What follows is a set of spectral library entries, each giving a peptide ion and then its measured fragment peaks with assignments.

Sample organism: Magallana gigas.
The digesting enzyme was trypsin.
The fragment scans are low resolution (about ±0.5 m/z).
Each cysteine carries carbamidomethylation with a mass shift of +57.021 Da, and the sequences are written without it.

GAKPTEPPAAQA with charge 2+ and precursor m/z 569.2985
200.1[45] <y2-H2O>,
201.1[58] <y2-NH3>,
218.2[39] <y2>,
257.2[41] <b3>,
312.2[63],
330.2[56],
401.3[36],
429.3[91],
456.3[99],
457.3[36],
460.9[120] <b10^2+>,
465.3[46],
469.4[72],
505.4[165] <y10^2+>,
516.0[77],
523.2[65],
524.9[804] <b11^2+>,
551.4[71],
552.4[43],
554.3[999] <y6>,
555.3[234] <y6 isotope>,
559.5[120],
560.5[443] <parent-H2O^2+>,
584.3[827] <b6>,
585.3[194] <b6 isotope>,
593.3[57],
652.3[42],
709.3[340],
710.3[82],
792.4[38],
808.3[140],
809.4[48],
849.4[96] <b9>,
850.5[65] <b9 isotope>,
881.4[406] <y9>,
882.4[145] <y9 isotope>,
920.5[202] <b10>,
921.5[81] <b10 isotope>,
937.4[174],
938.4[51]
Conf.: high, 99%